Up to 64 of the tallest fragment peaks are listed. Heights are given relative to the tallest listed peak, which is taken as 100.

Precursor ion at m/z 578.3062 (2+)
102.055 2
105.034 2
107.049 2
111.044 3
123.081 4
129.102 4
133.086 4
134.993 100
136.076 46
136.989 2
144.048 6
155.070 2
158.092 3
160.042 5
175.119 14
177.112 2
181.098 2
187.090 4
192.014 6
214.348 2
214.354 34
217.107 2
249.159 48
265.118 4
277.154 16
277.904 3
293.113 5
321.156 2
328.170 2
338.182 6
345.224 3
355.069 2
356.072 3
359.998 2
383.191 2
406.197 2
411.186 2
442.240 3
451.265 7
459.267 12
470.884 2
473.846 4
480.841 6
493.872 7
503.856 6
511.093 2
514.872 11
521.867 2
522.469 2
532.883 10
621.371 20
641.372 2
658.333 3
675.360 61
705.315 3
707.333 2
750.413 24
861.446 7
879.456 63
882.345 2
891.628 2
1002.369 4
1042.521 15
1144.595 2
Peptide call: LYEEGLIYR
Est. probability: 0.99
PTMs: none
Elemental formula: C54H82N12O16
Theoretical neutral mass: 1154.5972 Da
Cleavages seen: 7 of 8
Source protein: Valine--tRNA ligase (valS, Q55522)
Organism: Synechocystis sp.
Measured neutral mass: 1154.598 Da
Matched peaks: y_7 879.456, a_2 249.159, imm Y 136.076, y_6 750.413, y_5 621.371, b_2 277.154, y_8 1042.521, y_1 175.119, y_7-H2O 861.446, y_3 451.265, y_2 338.182, int. YE 293.113, int. YE-CO 265.118, y_1-NH3 158.092, b_3 406.197, imm E 102.055, y_2-NH3 321.156

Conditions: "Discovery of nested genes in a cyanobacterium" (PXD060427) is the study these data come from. The sample originates from Synechocystis sp. PCC 6803. The sample: strain: PCC 6803; material: cells; genotype: wild type with plasmid pVZ322S expressing Slr1079-3xFLAG; treatment: bait: Slr1079-3xFLAG; time: 24 h after rhamnose induction; medium: CD medium (high-density cultivation); extract: anti-FLAG co-immunoprecipitation eluate. The digesting enzyme was trypsin. The mass spectrometer was Q Exactive HF. The peak lists were processed by MaxQuant, which moves fragments of known charge to their 1+ m/z.